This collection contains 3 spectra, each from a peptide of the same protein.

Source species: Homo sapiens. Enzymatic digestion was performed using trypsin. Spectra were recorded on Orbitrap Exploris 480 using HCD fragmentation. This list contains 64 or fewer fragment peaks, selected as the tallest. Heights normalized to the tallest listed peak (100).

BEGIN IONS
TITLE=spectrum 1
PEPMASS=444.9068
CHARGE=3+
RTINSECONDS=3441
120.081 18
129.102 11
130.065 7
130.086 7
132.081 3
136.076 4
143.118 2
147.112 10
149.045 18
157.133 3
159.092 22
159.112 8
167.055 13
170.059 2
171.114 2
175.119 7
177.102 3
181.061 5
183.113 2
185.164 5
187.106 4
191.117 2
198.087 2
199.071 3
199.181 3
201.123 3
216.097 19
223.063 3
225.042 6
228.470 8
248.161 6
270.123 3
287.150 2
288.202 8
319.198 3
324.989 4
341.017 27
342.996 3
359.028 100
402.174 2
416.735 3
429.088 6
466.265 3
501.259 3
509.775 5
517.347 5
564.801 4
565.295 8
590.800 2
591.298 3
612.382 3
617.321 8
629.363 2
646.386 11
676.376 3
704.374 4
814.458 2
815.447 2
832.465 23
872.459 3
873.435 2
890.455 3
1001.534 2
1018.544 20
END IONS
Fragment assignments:
147.112  y1 +K
248.161  y2 +T
517.347  y4 +RL
646.386  y5 +E
832.465  y6 +W
416.735  y6(2+)
1018.544  y7 +W
509.775  y7(2+)
617.321  y9(2+) +SQ
187.106  b2 +VS
129.102  y1-18
130.086  y1-17
629.363  y5-17
814.458  y6-18
501.259  y7-17(2+)
564.801  y8-18(2+)
565.295  y8-17(2+)
159.112  a2
402.174  internal SQW
159.092  Imm-W
First choice: VSQWWERLTK - secure

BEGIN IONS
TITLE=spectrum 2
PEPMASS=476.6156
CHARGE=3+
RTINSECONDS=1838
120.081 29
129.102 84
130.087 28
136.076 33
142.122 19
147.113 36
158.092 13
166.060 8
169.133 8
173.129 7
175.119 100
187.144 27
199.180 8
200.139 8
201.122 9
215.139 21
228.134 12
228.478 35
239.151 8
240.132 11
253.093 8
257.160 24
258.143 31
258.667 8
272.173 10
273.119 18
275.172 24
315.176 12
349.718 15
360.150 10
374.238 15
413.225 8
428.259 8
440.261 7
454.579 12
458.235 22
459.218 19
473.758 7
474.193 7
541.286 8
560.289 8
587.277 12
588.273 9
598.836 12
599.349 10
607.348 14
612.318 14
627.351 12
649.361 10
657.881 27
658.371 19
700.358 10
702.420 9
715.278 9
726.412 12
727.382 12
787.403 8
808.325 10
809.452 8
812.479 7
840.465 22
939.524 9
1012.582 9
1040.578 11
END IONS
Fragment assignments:
147.113  y1 +K
275.172  y2 +Q
374.238  y3 +V
702.420  y6 +NIT
607.348  y10(2+)
657.881  y11(2+) +T
215.139  b2 +LT
627.351  b5 +QRQ
726.412  b6 +V
840.465  b7 +N
129.102  y1-18
130.087  y1-17
257.160  y2-18
258.143  y2-17
598.836  y10-17(2+)
649.361  y11-17(2+)
187.144  a2
413.225  internal QRQ
First choice: LTQRQVNITVQK - secure

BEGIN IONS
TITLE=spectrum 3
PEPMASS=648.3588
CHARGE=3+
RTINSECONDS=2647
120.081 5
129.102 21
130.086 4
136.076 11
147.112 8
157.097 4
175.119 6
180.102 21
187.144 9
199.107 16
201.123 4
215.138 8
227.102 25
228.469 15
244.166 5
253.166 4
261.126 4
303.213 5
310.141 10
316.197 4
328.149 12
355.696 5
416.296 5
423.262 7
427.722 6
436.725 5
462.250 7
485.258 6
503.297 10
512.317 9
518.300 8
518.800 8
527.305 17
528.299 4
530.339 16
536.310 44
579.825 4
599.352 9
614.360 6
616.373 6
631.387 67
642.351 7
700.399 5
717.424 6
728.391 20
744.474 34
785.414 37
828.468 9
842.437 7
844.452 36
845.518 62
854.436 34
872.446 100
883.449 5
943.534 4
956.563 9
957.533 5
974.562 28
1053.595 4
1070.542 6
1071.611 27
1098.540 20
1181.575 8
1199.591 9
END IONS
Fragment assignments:
147.112  y1 +K
303.213  y2 +R
416.296  y3 +L
530.339  y4 +N
631.387  y5 +T
316.197  y5(2+)
744.474  y6 +L
845.518  y7 +T
423.262  y7(2+)
974.562  y8 +E
1071.611  y9 +P
536.310  y9(2+)
579.825  y10(2+) +S
512.317  b4
599.352  b5 +S
728.391  b6 +E
785.414  b7 +G
872.446  b8 +S
436.725  b8(2+)
1098.540  b10 +PE
1199.591  b11 +T
129.102  y1-18
130.086  y1-17
614.360  y5-17
957.533  y8-17
1053.595  y9-18
527.305  y9-18(2+)
253.166  b2-17
355.696  b6-18(2+)
854.436  b8-18
427.722  b8-18(2+)
1181.575  b11-18
700.399  a6
844.452  a8
1070.542  a10
642.351  prec-18(3+)
187.144  internal TL-28
199.107  internal PE-28
215.138  internal TL
227.102  internal PE
310.141  internal PET-18
328.149  internal PET
First choice: LRLESEGSPETLTNLRK - secure

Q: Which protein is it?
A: Very-long-chain (3R)-3-hydroxyacyl-CoA dehydratase 3 (HACD3, Q9P035).

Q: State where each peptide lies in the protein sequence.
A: LTQRQVNITVQK (73-84), VSQWWERLTK (86-95), LRLESEGSPETLTNLRK (131-147).

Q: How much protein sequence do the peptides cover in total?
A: They cover 11% of the protein, 39 of its 362 residues.